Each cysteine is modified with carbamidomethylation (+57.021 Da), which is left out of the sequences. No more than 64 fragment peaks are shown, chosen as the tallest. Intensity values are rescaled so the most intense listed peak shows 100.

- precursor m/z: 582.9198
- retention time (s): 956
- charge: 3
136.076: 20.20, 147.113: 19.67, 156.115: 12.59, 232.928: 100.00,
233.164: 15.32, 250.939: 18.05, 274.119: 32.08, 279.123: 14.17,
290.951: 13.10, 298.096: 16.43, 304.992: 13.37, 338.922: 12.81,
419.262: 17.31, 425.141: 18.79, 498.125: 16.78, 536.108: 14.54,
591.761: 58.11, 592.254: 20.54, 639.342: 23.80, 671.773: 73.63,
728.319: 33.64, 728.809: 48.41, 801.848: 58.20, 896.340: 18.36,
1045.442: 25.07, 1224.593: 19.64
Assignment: GSFICHCDMGYSGKK
Probability: 0.99
Mods: only the fixed ones
Calculated monoisotopic mass: 1745.7324 Da
Precursor mass error: +3.0 ppm
Intensity explained: 51%
Bonds covered: 8 of 14
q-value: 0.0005
Protein match: Fibrillin-1 (FBN1, P35555)
Taxon: Homo sapiens
Neutral mass: 1745.738 Da
Residues the ladder does not order: G1-S2, C7-M9, G10-Y11, S12-K14
Fragment assignments:
* 671.773 = y11 2+
* 801.848 = y13 2+
* 591.761 = y10 2+
* 728.319 = y12 2+
* 274.119 = b3-H2O
* 1045.442 = y9
* 639.342 = y6
* 136.076 = immonium Y
* 147.113 = y1
* 419.262 = y4
* 298.096 = CH internal

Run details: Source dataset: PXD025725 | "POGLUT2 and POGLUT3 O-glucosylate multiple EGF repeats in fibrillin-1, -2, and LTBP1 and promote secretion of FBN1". The sample derives from Homo sapiens. Recorded for this sample: strain: HEK293T; material: recombinant protein purified from conditioned medium; genotype: POGLUT2 and POGLUT3 double knockout; protein: FBN1 N-terminal fragment. Protease for the digest: trypsin. Spectra from Q Exactive, fragmentation method HCD.